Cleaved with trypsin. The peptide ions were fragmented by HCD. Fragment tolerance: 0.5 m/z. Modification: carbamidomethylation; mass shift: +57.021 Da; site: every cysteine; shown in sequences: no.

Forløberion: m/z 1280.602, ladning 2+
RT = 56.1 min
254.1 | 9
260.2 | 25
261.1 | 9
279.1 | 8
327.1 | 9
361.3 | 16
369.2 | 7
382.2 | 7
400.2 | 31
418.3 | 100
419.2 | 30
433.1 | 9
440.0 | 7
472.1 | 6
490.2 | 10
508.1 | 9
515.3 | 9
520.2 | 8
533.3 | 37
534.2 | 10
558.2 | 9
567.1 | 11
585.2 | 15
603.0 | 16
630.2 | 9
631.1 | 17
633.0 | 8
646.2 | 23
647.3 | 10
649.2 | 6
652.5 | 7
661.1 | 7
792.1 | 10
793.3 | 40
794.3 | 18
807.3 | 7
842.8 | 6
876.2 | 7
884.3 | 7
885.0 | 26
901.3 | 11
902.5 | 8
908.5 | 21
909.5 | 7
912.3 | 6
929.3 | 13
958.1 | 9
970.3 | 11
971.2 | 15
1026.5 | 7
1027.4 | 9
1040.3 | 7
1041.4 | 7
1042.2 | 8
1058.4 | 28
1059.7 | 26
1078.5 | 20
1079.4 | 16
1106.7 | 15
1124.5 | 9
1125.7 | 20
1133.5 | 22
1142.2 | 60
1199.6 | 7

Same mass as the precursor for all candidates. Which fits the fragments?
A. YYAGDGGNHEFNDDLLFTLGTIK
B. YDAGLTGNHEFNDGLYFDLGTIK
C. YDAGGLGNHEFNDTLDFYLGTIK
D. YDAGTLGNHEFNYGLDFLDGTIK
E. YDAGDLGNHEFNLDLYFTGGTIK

D, peptide YDAGTLGNHEFNYGLDFLDGTIK. Compare the matched b and y ions: 5 for A, 16 for B, 6 for C, 20 for D and 5 for E.

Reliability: high
Ion assignments:
- 260.2: y2
- 361.3: y3
- 418.3: y4
- 533.3: y5
- 646.2: y6
- 793.3: y7
- 908.5: y8
- 1078.5: y10
- 970.3: y17++
- 279.1: b2
- 508.1: b5
- 792.1: b8
- 929.3: b9
- 1058.4: b10
- 958.1: b17++
- 400.2: y4-H2O
- 515.3: y5-H2O
- 807.3: y14-H2O++
- 490.2: b5-H2O
- 912.3: b9-NH3
- 1040.3: b10-H2O
- 1041.4: b10-NH3
- 901.3: a9
- 419.2: y4 isotope
- 534.2: y5 isotope
- 647.3: y6 isotope
- 794.3: y7 isotope
- 909.5: y8 isotope
- 1079.4: y10 isotope